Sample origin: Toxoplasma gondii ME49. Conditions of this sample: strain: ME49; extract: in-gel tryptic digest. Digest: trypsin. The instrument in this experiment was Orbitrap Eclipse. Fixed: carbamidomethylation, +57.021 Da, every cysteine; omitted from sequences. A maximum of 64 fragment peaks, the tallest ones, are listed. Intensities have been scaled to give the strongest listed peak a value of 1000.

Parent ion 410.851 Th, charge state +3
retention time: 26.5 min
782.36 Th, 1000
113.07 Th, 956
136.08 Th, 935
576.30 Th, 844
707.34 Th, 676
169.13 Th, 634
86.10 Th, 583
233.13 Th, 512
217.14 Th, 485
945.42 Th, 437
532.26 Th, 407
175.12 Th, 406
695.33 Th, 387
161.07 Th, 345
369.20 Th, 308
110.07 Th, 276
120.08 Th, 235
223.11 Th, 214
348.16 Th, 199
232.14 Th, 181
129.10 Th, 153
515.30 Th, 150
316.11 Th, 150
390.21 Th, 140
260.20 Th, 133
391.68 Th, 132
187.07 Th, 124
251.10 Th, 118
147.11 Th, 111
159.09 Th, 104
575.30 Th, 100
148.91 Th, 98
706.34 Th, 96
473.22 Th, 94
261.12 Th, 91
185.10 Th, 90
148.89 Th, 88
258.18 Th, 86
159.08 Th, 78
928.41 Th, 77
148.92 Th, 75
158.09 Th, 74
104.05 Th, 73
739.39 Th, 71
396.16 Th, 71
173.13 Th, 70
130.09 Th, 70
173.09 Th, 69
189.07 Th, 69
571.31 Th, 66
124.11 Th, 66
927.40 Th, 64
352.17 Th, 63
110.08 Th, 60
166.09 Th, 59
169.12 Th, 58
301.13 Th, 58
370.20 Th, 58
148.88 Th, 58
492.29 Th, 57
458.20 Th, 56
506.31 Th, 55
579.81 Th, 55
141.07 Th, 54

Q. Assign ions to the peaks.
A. 175.12: y1, 232.14: y2, 369.20: y3, 185.10: y3(2+), 532.26: y4, 695.33: y5, 782.36: y6, 391.68: y6(2+), 945.42: y7, 473.22: y7(2+), 348.16: y8(3+), 189.07: b2, 158.09: y1-NH3, 352.17: y3-NH3, 161.07: a2, 223.11: internal YS-CO, 233.13: internal PY-CO, 251.10: internal YS, 261.12: internal PY, 301.13: internal YH, 104.05: imm M, 110.07: imm H, 136.08: imm Y

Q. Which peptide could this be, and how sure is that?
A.
1. GMPYSYYHGR	99%